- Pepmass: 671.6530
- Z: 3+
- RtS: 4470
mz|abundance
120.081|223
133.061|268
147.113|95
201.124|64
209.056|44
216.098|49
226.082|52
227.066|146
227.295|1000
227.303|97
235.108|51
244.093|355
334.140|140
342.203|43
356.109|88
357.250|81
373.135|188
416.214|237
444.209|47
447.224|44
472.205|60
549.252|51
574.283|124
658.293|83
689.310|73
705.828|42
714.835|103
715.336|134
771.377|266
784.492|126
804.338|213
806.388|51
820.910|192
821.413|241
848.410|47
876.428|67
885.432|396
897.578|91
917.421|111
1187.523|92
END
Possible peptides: unidentified

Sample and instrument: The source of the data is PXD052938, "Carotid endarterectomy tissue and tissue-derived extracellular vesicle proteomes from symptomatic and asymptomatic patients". Species sampled: Homo sapiens. Protease used: trypsin. Mass spectrometer Orbitrap Exploris 480, fragmentation HCD.